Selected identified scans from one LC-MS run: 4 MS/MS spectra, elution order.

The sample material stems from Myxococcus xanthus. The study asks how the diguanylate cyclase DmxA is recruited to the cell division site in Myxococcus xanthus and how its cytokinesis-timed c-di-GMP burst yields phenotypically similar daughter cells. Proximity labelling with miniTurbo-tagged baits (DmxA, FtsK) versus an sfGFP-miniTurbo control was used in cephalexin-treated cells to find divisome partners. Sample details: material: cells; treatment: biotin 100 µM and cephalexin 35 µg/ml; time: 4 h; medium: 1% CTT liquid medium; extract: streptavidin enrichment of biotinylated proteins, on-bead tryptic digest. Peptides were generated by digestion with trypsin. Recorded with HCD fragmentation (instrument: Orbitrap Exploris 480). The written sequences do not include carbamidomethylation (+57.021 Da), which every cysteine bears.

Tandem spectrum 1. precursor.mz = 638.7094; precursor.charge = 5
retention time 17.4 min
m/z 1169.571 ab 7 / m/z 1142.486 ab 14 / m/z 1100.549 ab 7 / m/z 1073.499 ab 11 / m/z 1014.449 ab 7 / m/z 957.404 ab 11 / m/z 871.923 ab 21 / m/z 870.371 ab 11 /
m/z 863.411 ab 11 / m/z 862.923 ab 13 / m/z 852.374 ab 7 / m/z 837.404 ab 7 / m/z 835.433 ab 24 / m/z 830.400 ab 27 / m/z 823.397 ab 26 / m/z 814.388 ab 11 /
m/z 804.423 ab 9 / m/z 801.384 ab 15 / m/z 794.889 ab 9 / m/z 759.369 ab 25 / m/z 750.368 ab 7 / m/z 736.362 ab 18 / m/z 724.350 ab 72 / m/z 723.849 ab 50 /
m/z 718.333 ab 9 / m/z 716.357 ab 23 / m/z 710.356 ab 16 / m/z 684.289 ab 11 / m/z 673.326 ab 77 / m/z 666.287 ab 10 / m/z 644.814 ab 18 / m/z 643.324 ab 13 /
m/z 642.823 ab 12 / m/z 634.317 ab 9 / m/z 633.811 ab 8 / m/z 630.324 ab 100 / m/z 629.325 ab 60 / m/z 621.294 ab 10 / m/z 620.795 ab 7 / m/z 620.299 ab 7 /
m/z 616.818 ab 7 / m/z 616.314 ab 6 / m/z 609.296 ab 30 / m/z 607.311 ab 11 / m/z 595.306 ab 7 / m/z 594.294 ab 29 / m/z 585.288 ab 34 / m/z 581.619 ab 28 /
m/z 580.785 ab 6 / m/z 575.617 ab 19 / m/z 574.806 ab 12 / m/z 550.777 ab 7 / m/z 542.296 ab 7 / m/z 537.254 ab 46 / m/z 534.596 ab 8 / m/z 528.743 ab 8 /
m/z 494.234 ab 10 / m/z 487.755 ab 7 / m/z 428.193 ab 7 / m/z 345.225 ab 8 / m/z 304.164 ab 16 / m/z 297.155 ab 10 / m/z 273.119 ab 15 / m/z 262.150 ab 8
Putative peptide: VETHNHPTAISPYPGAATGAGGEIRDEGATGR
Match confidence: 0.90
Also possible: n/a
Peak identities:
m/z 1169.571 ab 7 annotation b11-H2O / m/z 1142.486 ab 14 annotation none / m/z 1100.549 ab 7 annotation b10 / m/z 1073.499 ab 11 annotation none / m/z 1014.449 ab 7 annotation none / m/z 957.404 ab 11 annotation none / m/z 871.923 ab 21 annotation y19 2+ / m/z 870.371 ab 11 annotation none /
m/z 863.411 ab 11 annotation b17-H2O 2+ / m/z 862.923 ab 13 annotation y19-H2O 2+ / m/z 852.374 ab 7 annotation none / m/z 837.404 ab 7 annotation none / m/z 835.433 ab 24 annotation none / m/z 830.400 ab 27 annotation none / m/z 823.397 ab 26 annotation y18 2+ / m/z 814.388 ab 11 annotation y18-H2O 2+ /
m/z 804.423 ab 9 annotation none / m/z 801.384 ab 15 annotation b15 2+ / m/z 794.889 ab 9 annotation y17 2+ / m/z 759.369 ab 25 annotation y16 2+ / m/z 750.368 ab 7 annotation y16-H2O 2+ / m/z 736.362 ab 18 annotation none / m/z 724.350 ab 72 annotation b13 2+ / m/z 723.849 ab 50 annotation y15 2+ /
m/z 718.333 ab 9 annotation b6 / m/z 716.357 ab 23 annotation none / m/z 710.356 ab 16 annotation none / m/z 684.289 ab 11 annotation none / m/z 673.326 ab 77 annotation y14 2+ / m/z 666.287 ab 10 annotation none / m/z 644.814 ab 18 annotation y13 2+ / m/z 643.324 ab 13 annotation b12 2+ 13C /
m/z 642.823 ab 12 annotation b12 2+ / m/z 634.317 ab 9 annotation b12-H2O 2+ 13C / m/z 633.811 ab 8 annotation b12-H2O 2+ / m/z 630.324 ab 100 annotation none / m/z 629.325 ab 60 annotation none / m/z 621.294 ab 10 annotation none / m/z 620.795 ab 7 annotation none / m/z 620.299 ab 7 annotation none /
m/z 616.818 ab 7 annotation none / m/z 616.314 ab 6 annotation none / m/z 609.296 ab 30 annotation y12 2+ / m/z 607.311 ab 11 annotation none / m/z 595.306 ab 7 annotation none / m/z 594.294 ab 29 annotation b11 2+ / m/z 585.288 ab 34 annotation b11-H2O 2+ / m/z 581.619 ab 28 annotation y19 3+ /
m/z 580.785 ab 6 annotation y11 2+ / m/z 575.617 ab 19 annotation none / m/z 574.806 ab 12 annotation none / m/z 550.777 ab 7 annotation b10 2+ / m/z 542.296 ab 7 annotation none / m/z 537.254 ab 46 annotation none / m/z 534.596 ab 8 annotation b15 3+ / m/z 528.743 ab 8 annotation none /
m/z 494.234 ab 10 annotation b9 2+ / m/z 487.755 ab 7 annotation y9 2+ / m/z 428.193 ab 7 annotation none / m/z 345.225 ab 8 annotation none / m/z 304.164 ab 16 annotation none / m/z 297.155 ab 10 annotation int(PGAA) / m/z 273.119 ab 15 annotation none / m/z 262.150 ab 8 annotation none

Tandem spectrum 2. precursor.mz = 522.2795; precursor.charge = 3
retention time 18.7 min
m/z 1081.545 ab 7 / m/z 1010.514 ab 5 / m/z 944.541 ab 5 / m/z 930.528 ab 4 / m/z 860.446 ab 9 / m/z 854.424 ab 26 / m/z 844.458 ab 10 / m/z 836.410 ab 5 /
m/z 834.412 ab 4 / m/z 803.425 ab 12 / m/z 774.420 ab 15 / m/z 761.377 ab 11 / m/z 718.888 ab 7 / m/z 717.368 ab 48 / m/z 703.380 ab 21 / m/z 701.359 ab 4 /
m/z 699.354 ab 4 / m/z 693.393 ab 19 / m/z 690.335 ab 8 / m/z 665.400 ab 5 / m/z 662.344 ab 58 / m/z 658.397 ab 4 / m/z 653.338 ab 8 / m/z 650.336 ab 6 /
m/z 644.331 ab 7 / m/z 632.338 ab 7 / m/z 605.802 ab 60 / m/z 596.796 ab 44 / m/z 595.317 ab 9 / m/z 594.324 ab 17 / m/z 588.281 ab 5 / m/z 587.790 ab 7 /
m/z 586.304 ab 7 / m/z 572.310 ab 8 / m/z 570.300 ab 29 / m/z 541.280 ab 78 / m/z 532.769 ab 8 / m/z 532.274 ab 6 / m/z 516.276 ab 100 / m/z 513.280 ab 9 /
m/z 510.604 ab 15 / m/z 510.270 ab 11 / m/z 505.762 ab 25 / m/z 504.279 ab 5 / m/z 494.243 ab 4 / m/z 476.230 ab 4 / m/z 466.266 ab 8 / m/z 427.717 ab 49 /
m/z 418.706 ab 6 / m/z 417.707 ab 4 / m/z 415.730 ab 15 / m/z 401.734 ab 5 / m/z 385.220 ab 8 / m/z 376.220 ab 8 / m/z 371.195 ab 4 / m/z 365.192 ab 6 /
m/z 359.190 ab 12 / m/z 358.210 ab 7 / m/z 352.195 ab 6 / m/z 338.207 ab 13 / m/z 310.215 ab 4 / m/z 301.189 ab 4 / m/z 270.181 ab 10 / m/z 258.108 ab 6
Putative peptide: QLLEAGVHFGHQTK
Match confidence: 0.99
Also possible: n/a
Peak identities:
m/z 1081.545 ab 7 annotation y10 / m/z 1010.514 ab 5 annotation y9 / m/z 944.541 ab 5 annotation none / m/z 930.528 ab 4 annotation none / m/z 860.446 ab 9 annotation none / m/z 854.424 ab 26 annotation y7 / m/z 844.458 ab 10 annotation none / m/z 836.410 ab 5 annotation y7-H2O /
m/z 834.412 ab 4 annotation none / m/z 803.425 ab 12 annotation none / m/z 774.420 ab 15 annotation none / m/z 761.377 ab 11 annotation none / m/z 718.888 ab 7 annotation y13 2+ / m/z 717.368 ab 48 annotation y6 / m/z 703.380 ab 21 annotation none / m/z 701.359 ab 4 annotation none /
m/z 699.354 ab 4 annotation y6-H2O / m/z 693.393 ab 19 annotation b7-H2O / m/z 690.335 ab 8 annotation none / m/z 665.400 ab 5 annotation none / m/z 662.344 ab 58 annotation y12 2+ / m/z 658.397 ab 4 annotation none / m/z 653.338 ab 8 annotation y12-H2O 2+ / m/z 650.336 ab 6 annotation b12-H2O 2+ /
m/z 644.331 ab 7 annotation none / m/z 632.338 ab 7 annotation none / m/z 605.802 ab 60 annotation y11 2+ / m/z 596.796 ab 44 annotation y11-H2O 2+ / m/z 595.317 ab 9 annotation none / m/z 594.324 ab 17 annotation b6-H2O / m/z 588.281 ab 5 annotation none / m/z 587.790 ab 7 annotation none /
m/z 586.304 ab 7 annotation b11-H2O 2+ / m/z 572.310 ab 8 annotation none / m/z 570.300 ab 29 annotation y5 / m/z 541.280 ab 78 annotation y10 2+ / m/z 532.769 ab 8 annotation y10-NH3 2+ / m/z 532.274 ab 6 annotation y10-H2O 2+ / m/z 516.276 ab 100 annotation p-H2O 3+ / m/z 513.280 ab 9 annotation y4 /
m/z 510.604 ab 15 annotation none / m/z 510.270 ab 11 annotation none / m/z 505.762 ab 25 annotation y9 2+ / m/z 504.279 ab 5 annotation none / m/z 494.243 ab 4 annotation none / m/z 476.230 ab 4 annotation none / m/z 466.266 ab 8 annotation b4-H2O / m/z 427.717 ab 49 annotation y7 2+ /
m/z 418.706 ab 6 annotation none / m/z 417.707 ab 4 annotation none / m/z 415.730 ab 15 annotation b8-H2O 2+ / m/z 401.734 ab 5 annotation none / m/z 385.220 ab 8 annotation none / m/z 376.220 ab 8 annotation y3 / m/z 371.195 ab 4 annotation int(LEAG) / m/z 365.192 ab 6 annotation int(AGVH) /
m/z 359.190 ab 12 annotation y6 2+ / m/z 358.210 ab 7 annotation y3-H2O / m/z 352.195 ab 6 annotation none / m/z 338.207 ab 13 annotation b3-NH3 / m/z 310.215 ab 4 annotation none / m/z 301.189 ab 4 annotation none / m/z 270.181 ab 10 annotation none / m/z 258.108 ab 6 annotation int(EAG)

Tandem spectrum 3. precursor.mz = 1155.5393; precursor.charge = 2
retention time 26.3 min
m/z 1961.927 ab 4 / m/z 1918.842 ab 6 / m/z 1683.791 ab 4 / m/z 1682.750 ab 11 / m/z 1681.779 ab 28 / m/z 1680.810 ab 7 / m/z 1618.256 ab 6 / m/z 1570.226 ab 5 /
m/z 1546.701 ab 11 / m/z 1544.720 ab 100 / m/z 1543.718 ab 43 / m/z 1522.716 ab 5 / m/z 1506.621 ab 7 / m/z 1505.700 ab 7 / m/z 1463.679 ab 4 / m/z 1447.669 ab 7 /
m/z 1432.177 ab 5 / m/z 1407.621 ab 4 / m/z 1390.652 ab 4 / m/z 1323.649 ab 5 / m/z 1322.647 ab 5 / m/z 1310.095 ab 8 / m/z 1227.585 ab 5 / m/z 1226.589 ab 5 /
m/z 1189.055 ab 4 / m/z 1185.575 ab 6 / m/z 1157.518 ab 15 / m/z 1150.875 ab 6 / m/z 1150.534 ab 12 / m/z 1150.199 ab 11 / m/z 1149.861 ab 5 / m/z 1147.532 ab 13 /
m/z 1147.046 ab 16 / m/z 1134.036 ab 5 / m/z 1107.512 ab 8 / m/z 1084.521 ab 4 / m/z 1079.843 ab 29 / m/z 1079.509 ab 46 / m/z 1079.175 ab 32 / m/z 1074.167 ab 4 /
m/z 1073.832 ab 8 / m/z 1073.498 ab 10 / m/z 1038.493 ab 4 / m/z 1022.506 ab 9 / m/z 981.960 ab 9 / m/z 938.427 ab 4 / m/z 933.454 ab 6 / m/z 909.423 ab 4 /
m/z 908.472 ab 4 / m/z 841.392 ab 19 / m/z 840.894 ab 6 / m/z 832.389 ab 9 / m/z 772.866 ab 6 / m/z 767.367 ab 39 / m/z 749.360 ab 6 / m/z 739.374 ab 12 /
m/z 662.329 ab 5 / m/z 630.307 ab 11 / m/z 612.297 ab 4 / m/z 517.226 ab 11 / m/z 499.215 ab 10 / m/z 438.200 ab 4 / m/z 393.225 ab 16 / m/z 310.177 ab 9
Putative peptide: TSGAEAIHPGYGFLSENADFAR
Match confidence: 0.90
Also possible: n/a
Peak identities:
m/z 1961.927 ab 4 annotation none / m/z 1918.842 ab 6 annotation none / m/z 1683.791 ab 4 annotation none / m/z 1682.750 ab 11 annotation none / m/z 1681.779 ab 28 annotation none / m/z 1680.810 ab 7 annotation none / m/z 1618.256 ab 6 annotation none / m/z 1570.226 ab 5 annotation none /
m/z 1546.701 ab 11 annotation none / m/z 1544.720 ab 100 annotation none / m/z 1543.718 ab 43 annotation y14 / m/z 1522.716 ab 5 annotation none / m/z 1506.621 ab 7 annotation none / m/z 1505.700 ab 7 annotation none / m/z 1463.679 ab 4 annotation none / m/z 1447.669 ab 7 annotation none /
m/z 1432.177 ab 5 annotation none / m/z 1407.621 ab 4 annotation none / m/z 1390.652 ab 4 annotation none / m/z 1323.649 ab 5 annotation none / m/z 1322.647 ab 5 annotation none / m/z 1310.095 ab 8 annotation none / m/z 1227.585 ab 5 annotation y11 13C / m/z 1226.589 ab 5 annotation y11 /
m/z 1189.055 ab 4 annotation none / m/z 1185.575 ab 6 annotation none / m/z 1157.518 ab 15 annotation none / m/z 1150.875 ab 6 annotation none / m/z 1150.534 ab 12 annotation none / m/z 1150.199 ab 11 annotation none / m/z 1149.861 ab 5 annotation none / m/z 1147.532 ab 13 annotation none /
m/z 1147.046 ab 16 annotation p-NH3 2+ / m/z 1134.036 ab 5 annotation none / m/z 1107.512 ab 8 annotation none / m/z 1084.521 ab 4 annotation b11 / m/z 1079.843 ab 29 annotation none / m/z 1079.509 ab 46 annotation none / m/z 1079.175 ab 32 annotation none / m/z 1074.167 ab 4 annotation none /
m/z 1073.832 ab 8 annotation none / m/z 1073.498 ab 10 annotation none / m/z 1038.493 ab 4 annotation none / m/z 1022.506 ab 9 annotation y9 / m/z 981.960 ab 9 annotation none / m/z 938.427 ab 4 annotation none / m/z 933.454 ab 6 annotation none / m/z 909.423 ab 4 annotation y8 /
m/z 908.472 ab 4 annotation none / m/z 841.392 ab 19 annotation none / m/z 840.894 ab 6 annotation y15 2+ / m/z 832.389 ab 9 annotation y15-NH3 2+ / m/z 772.866 ab 6 annotation none / m/z 767.367 ab 39 annotation b8 / m/z 749.360 ab 6 annotation b8-H2O / m/z 739.374 ab 12 annotation a8 /
m/z 662.329 ab 5 annotation none / m/z 630.307 ab 11 annotation b7 / m/z 612.297 ab 4 annotation b7-H2O / m/z 517.226 ab 11 annotation b6 / m/z 499.215 ab 10 annotation b6-H2O / m/z 438.200 ab 4 annotation none / m/z 393.225 ab 16 annotation y3 / m/z 310.177 ab 9 annotation none

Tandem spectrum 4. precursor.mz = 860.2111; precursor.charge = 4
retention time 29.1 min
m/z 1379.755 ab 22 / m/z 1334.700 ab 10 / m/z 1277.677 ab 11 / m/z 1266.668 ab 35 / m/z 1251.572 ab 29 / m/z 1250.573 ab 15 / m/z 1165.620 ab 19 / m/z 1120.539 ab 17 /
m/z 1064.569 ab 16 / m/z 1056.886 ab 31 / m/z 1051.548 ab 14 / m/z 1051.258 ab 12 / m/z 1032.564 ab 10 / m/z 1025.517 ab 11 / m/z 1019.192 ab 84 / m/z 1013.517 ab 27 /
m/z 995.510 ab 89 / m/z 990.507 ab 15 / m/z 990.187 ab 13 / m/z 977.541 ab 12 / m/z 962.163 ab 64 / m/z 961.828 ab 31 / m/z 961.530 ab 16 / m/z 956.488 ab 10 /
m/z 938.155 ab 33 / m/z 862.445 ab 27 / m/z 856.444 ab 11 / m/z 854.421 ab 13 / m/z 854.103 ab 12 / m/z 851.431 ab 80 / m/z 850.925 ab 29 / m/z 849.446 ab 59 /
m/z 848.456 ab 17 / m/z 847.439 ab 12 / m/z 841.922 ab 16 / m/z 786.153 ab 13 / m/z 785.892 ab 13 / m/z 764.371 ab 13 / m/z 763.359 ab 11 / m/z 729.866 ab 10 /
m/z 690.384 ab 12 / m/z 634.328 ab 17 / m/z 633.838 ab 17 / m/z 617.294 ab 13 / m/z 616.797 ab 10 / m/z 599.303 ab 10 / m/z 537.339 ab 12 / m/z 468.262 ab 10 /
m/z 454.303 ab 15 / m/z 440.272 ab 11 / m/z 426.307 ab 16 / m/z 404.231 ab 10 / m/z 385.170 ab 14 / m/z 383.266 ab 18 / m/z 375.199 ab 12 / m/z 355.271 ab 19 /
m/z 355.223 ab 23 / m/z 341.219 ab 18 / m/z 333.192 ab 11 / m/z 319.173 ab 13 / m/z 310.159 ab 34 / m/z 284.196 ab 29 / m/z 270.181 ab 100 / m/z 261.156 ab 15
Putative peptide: VGLLATANIGRPNTNGSQFFITTSKPTYLNNK
Match confidence: 0.90
Also possible: n/a
Peak identities:
m/z 1379.755 ab 22 annotation y12 / m/z 1334.700 ab 10 annotation b26-H2O 2+ / m/z 1277.677 ab 11 annotation none / m/z 1266.668 ab 35 annotation y11 / m/z 1251.572 ab 29 annotation none / m/z 1250.573 ab 15 annotation none / m/z 1165.620 ab 19 annotation y10 / m/z 1120.539 ab 17 annotation none /
m/z 1064.569 ab 16 annotation y9 / m/z 1056.886 ab 31 annotation y29 3+ / m/z 1051.548 ab 14 annotation none / m/z 1051.258 ab 12 annotation none / m/z 1032.564 ab 10 annotation none / m/z 1025.517 ab 11 annotation none / m/z 1019.192 ab 84 annotation y28 3+ / m/z 1013.517 ab 27 annotation none /
m/z 995.510 ab 89 annotation y27 3+ / m/z 990.507 ab 15 annotation none / m/z 990.187 ab 13 annotation none / m/z 977.541 ab 12 annotation y8 / m/z 962.163 ab 64 annotation y26 3+ 13C / m/z 961.828 ab 31 annotation y26 3+ / m/z 961.530 ab 16 annotation none / m/z 956.488 ab 10 annotation none /
m/z 938.155 ab 33 annotation y25 3+ / m/z 862.445 ab 27 annotation y23 3+ / m/z 856.444 ab 11 annotation none / m/z 854.421 ab 13 annotation none / m/z 854.103 ab 12 annotation none / m/z 851.431 ab 80 annotation none / m/z 850.925 ab 29 annotation none / m/z 849.446 ab 59 annotation y7 /
m/z 848.456 ab 17 annotation none / m/z 847.439 ab 12 annotation none / m/z 841.922 ab 16 annotation none / m/z 786.153 ab 13 annotation none / m/z 785.892 ab 13 annotation none / m/z 764.371 ab 13 annotation none / m/z 763.359 ab 11 annotation none / m/z 729.866 ab 10 annotation none /
m/z 690.384 ab 12 annotation y12 2+ / m/z 634.328 ab 17 annotation none / m/z 633.838 ab 17 annotation y11 2+ / m/z 617.294 ab 13 annotation none / m/z 616.797 ab 10 annotation none / m/z 599.303 ab 10 annotation none / m/z 537.339 ab 12 annotation b6-H2O / m/z 468.262 ab 10 annotation none /
m/z 454.303 ab 15 annotation b5 / m/z 440.272 ab 11 annotation none / m/z 426.307 ab 16 annotation a5 / m/z 404.231 ab 10 annotation none / m/z 385.170 ab 14 annotation none / m/z 383.266 ab 18 annotation b4 / m/z 375.199 ab 12 annotation y3 / m/z 355.271 ab 19 annotation a4 /
m/z 355.223 ab 23 annotation none / m/z 341.219 ab 18 annotation none / m/z 333.192 ab 11 annotation none / m/z 319.173 ab 13 annotation none / m/z 310.159 ab 34 annotation none / m/z 284.196 ab 29 annotation int(GLL) / m/z 270.181 ab 100 annotation b3 / m/z 261.156 ab 15 annotation y2